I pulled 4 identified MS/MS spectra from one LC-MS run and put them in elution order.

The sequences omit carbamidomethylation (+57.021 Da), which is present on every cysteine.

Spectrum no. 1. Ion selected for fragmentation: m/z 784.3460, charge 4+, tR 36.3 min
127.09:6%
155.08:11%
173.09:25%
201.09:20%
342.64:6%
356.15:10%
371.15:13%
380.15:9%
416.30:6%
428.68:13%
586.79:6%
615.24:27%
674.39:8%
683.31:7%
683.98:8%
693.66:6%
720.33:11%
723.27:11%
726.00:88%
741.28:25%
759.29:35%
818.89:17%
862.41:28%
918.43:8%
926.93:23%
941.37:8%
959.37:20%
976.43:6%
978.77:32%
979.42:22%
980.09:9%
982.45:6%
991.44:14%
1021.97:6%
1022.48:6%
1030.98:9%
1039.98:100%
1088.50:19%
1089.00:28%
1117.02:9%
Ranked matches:
  AEPGGGSSGDSGPPEESGQEMMEEKEEIRK (confidence 0.90)
Chemical formula: C125H200N36O54S2
Protein match: Eukaryotic peptide chain release factor GTP-binding subunit ERF3B (GSPT2, Q8IYD1)
Precursor neutral mass: 3133.355 Da
Order not shown by the fragments: A1-E2, P3-S11, G18-K25, I28-K30
Ions assigned: internal-PG-CO at 127.09, internal-PG at 155.08, a2 at 173.09, b2 at 201.09, y3 at 416.30, y5 at 674.39, y17³⁺ at 693.66, y18³⁺ at 726.00, y13²⁺ at 818.89, y14²⁺ at 862.41, y15²⁺ at 926.93, b12-H2O at 941.37, b12 at 959.37, y28³⁺ at 978.77, y16-H2O²⁺ at 982.45, y16²⁺ at 991.44, y17-H2O²⁺ at 1030.98, y17²⁺ at 1039.98, y18²⁺ at 1088.50, y18²⁺ 13C at 1089.00, y19²⁺ at 1117.02

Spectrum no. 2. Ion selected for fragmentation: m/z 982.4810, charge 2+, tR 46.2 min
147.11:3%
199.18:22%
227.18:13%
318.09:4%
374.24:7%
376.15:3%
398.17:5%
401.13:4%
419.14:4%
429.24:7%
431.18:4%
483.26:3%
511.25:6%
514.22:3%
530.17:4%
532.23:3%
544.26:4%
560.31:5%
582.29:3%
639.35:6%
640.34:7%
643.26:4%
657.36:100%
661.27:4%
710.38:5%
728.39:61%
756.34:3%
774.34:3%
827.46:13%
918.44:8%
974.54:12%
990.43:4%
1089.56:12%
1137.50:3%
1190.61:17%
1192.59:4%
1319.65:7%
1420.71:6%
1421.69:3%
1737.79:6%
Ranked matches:
  ILSDDTETDFVAPGENLK (confidence 0.99)
Chemical formula: C85H134N20O33
Protein match: Eukaryotic peptide chain release factor GTP-binding subunit ERF3B (GSPT2, Q8IYD1)
Precursor neutral mass: 1962.947 Da
Order not shown by the fragments: S3-D5, G14-E15, N16-L17
Ions assigned: y1 at 147.11, a2 at 199.18, b2 at 227.18, internal-SDD at 318.09, y3 at 374.24, internal-PGEN at 398.17, internal-SDDT at 419.14, internal-LSDD at 431.18, internal-PGENL at 511.25, b5 at 544.26, y5 at 560.31, y6-H2O at 639.35, y6-NH3 at 640.34, y6 at 657.36, y7-H2O at 710.38, y7 at 728.39, b7-H2O at 756.34, y8 at 827.46, y9 at 974.54, b9 at 990.43, y10 at 1089.56, b10 at 1137.50, y11 at 1190.61, y12 at 1319.65, y13 at 1420.71, y16 at 1737.79

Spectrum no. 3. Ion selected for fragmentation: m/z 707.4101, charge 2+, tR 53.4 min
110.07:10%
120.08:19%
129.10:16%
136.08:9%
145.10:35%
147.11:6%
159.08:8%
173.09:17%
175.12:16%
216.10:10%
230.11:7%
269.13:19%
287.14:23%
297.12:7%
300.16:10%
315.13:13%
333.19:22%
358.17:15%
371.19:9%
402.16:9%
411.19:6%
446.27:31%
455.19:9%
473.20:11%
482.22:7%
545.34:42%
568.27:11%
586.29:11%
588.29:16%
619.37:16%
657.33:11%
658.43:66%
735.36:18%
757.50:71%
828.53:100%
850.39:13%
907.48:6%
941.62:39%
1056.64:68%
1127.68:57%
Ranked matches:
  ASQADLAVLVISAR (confidence 0.99)
Chemical formula: C61H108N18O20
Precursor neutral mass: 1412.806 Da
Order not shown by the fragments: A1-S2, S12-A13
Ions assigned: b2 at 159.08, y1 at 175.12, internal-SQ at 216.10, b3-H2O at 269.13, b3 at 287.14, internal-ADL at 300.16, internal-QAD at 315.13, y3 at 333.19, b4 at 358.17, internal-ADLA at 371.19, internal-SQAD at 402.16, y4 at 446.27, b5-H2O at 455.19, b5 at 473.20, y5 at 545.34, b6-H2O at 568.27, b6 at 586.29, y12-H2O²⁺ at 619.37, y6 at 658.43, y7 at 757.50, y8 at 828.53, y9 at 941.62, y10 at 1056.64, y11 at 1127.68

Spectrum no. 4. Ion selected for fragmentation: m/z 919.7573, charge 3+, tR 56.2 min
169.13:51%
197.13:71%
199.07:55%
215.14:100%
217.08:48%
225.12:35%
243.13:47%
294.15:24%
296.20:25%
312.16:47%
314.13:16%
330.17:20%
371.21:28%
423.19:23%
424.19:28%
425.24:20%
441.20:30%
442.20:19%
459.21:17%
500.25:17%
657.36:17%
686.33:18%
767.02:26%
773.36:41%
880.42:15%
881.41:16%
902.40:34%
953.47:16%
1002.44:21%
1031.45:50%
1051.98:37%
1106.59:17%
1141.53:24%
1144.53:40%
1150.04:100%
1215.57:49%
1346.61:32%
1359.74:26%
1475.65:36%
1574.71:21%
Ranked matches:
  ELSEPVVENGEVEMALEESWEHSK (confidence 0.99)
Chemical formula: C118H181N29O45S
Protein match: Eukaryotic peptide chain release factor GTP-binding subunit ERF3B (GSPT2, Q8IYD1)
Precursor neutral mass: 2756.250 Da
Order not shown by the fragments: E1-L2, P5-V6, E8-E11, H22-K24
Ions assigned: internal-PV-CO at 169.13, internal-PV at 197.13, internal-SE-H2O at 199.07, a2 at 215.14, internal-SE at 217.08, b2-H2O at 225.12, b2 at 243.13, internal-PVV at 296.20, b3-H2O at 312.16, internal-SEP at 314.13, b3 at 330.17, y3 at 371.21, internal-EPVV at 425.24, b4-H2O at 441.20, b4 at 459.21, y4 at 500.25, y5 at 686.33, y6 at 773.36, y7 at 902.40, y17²⁺ at 1002.44, y8 at 1031.45, y18²⁺ at 1051.98, y20-NH3²⁺ at 1141.53, y9 at 1144.53, y20²⁺ at 1150.04, y10 at 1215.57, y11 at 1346.61, y12 at 1475.65, y13 at 1574.71

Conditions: The sample was obtained from Homo sapiens. Fragmentation technique: HCD.